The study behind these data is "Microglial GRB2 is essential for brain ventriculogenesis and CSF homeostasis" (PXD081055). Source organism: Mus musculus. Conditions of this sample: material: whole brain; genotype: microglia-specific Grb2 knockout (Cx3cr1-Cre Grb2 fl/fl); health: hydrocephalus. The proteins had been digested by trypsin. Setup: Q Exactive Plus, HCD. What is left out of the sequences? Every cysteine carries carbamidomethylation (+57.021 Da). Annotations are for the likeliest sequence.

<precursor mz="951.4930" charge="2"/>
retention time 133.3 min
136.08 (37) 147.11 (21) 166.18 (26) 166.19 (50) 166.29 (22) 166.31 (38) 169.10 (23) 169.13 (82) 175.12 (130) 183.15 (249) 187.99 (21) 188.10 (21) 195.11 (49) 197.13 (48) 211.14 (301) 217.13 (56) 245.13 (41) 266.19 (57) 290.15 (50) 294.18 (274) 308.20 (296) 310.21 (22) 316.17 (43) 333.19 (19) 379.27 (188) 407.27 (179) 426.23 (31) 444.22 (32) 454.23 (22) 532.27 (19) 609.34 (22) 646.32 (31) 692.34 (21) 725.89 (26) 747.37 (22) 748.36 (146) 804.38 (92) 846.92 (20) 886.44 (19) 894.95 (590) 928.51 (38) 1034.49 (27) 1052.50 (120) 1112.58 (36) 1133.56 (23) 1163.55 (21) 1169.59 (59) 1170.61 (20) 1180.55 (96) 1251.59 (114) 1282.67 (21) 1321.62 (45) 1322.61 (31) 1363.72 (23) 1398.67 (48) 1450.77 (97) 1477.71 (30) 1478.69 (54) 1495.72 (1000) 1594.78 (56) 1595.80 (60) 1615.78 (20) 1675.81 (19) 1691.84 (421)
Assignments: y1 +R at 175.12, y2 +D at 290.15, y4 +LE at 532.27, y5 +N at 646.32, y6 +T at 747.37, y7 +G at 804.38, y9 +TF at 1052.50, y10 +Q at 1180.55, y11 +A at 1251.59, y12 +F at 1398.67, y13 +P at 1495.72, y13++ at 748.36, y14 +V at 1594.78, y15 +P at 1691.84, y16++ +P at 894.95, b2 +LP at 211.14, b3 +P at 308.20, b4 +V at 407.27, y9-H2O at 1034.49, y13-H2O at 1477.71, y13-NH3 at 1478.69, y16-NH3++ at 886.44, b15-NH3 at 1595.80, a2 at 183.15, a4 at 379.27, int PV-CO at 169.13, int PP at 195.11, int PV at 197.13, int PF-CO at 217.13, int PF at 245.13, int PPV at 294.18, int PFA at 316.17, int PFAQ at 444.22, int PPVPFA at 609.34, int PFAQTF at 692.34
Likeliest peptide: LPPVPFAQTFGTNLEDR
ID confidence: 99%
Modified residues: none; Molecular formula: C87H132N22O26; Calculated mass: 1900.9683 Da; Intensity explained: 85%; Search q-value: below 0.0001; Protein: Microtubule-associated protein 2 (Map2, P20357); Residues: 219-235; Precursor neutral mass: 1900.971 Da